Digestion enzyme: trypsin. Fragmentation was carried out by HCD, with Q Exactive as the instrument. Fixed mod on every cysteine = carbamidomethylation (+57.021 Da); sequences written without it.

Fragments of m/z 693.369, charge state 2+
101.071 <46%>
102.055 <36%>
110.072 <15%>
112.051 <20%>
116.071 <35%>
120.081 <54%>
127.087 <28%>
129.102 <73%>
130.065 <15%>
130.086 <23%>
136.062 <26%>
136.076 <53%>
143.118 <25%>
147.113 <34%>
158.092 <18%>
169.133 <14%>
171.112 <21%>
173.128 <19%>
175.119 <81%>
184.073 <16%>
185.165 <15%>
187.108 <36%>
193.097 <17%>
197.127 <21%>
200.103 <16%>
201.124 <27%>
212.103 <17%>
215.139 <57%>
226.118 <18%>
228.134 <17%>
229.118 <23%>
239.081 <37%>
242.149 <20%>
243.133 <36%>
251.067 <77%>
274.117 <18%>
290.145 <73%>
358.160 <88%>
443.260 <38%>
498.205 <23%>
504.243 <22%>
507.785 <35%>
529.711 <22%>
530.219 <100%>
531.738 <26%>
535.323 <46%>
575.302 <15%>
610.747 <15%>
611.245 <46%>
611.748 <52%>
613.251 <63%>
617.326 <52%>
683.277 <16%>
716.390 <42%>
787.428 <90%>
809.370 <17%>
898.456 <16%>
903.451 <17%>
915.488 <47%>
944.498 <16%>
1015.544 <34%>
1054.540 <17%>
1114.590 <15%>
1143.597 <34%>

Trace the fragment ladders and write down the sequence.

Neutral mass 1384.723 Da (precursor m/z 693.369, 2+).

y series (read from the C-terminus; start 19.018, water plus a proton):
y1 175.119: +156.101 = R
y2 290.145: +115.026 = D
y4 504.243: +214.098 = a mass that would fit D + V
y5 617.326: +113.083 = L/I
y6 716.390: +99.064 = V
y7 787.428: +71.038 = A
y8 915.488: +128.060 = Q
y10 1143.597: +228.109 = a mass that would fit D + L/I, or E + V, or M + P
Delta (MH+ - last y): 242.13 = a mass that would fit E + L/I, or K + N

b ions in order from the N-terminus, measured from a proton (1.007):
b2 243.133: +242.126 = a mass that would fit E + L/I, or K + N
b3 358.160: +115.027 = D

Between the cleavages of b 358.160 and y 915.488, by the precursor mass: 113.09 = L/I

Combined: [242.126 Da]DLQAVL[214.098 Da]DR. These steps give only the mass of each gap. Mass does not tell L from I, so L stands for either.

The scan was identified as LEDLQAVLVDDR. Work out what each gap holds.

The gap of 242.126 is LE, calculated 242.127.
The gap of 214.098 is VD, calculated 214.095.
Total: 1384.720 Da calculated, 1384.723 Da from the precursor.

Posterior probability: 0.99
Assignments:
  101.071 imm Q
  102.055 imm E
  158.092 y_1-NH3
  175.119 y_1
  215.139 a_2
  243.133 b_2
  290.145 y_2
  358.160 b_3
  504.243 y_4
  617.326 y_5
  716.390 y_6
  787.428 y_7
  898.456 y_8-NH3
  915.488 y_8
  1143.597 y_10